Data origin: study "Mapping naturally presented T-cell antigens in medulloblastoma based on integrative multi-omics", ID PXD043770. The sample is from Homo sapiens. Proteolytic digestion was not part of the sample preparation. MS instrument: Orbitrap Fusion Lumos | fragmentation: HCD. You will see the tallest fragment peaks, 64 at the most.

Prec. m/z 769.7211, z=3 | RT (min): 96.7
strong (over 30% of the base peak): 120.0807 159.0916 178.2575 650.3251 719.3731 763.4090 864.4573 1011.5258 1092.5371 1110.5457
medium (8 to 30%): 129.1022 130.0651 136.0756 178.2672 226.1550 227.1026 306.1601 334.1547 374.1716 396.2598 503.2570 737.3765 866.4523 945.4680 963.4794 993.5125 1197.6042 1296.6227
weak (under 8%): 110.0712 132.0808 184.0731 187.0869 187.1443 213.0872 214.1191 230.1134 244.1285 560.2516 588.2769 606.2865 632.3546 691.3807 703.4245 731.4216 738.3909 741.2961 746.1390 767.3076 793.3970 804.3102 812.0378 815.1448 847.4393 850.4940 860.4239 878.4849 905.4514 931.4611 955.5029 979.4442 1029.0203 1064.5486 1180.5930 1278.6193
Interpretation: EPDPKGIPEFWFTIFRNVD
Match confidence: high
Elemental formula: C110H155N25O30 | Calculated mass: 2306.1372 Da | Error: +1.9 ppm | Explained intensity: 73% | Bonds covered: 9 of 18 | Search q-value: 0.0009 | Protein match: Nucleosome assembly protein 1-like 4 (NAP1L4, Q99733) | Organism: Homo sapiens | Neutral mass: 2306.141 Da | Order not fixed by the main ion series: E1-P2, D3-I7, P8-E9, R16-D19
Peak labels:
120.08	immonium F
159.09	immonium W
213.09	int. PD
214.12	int. NV
226.16	int. PK
227.10	b2+
306.16	int. FW-CO
334.15	int. FW
374.17	int. PEF
396.26	int. PKGI
503.26	y4+
560.25	int. PEFW
606.29	b6-H2O+
650.33	y5+
719.37	b7-H2O+
737.38	b7+
763.41	y6+
864.46	y7+
945.47	b9-H2O+
963.48	b9+
993.51	y8-H2O+
1011.53	y8+
1029.02	b17-H2O++
1092.54	b10-H2O+
1110.55	b10+
1197.60	y9+
1278.62	b11-H2O+
1296.62	b11+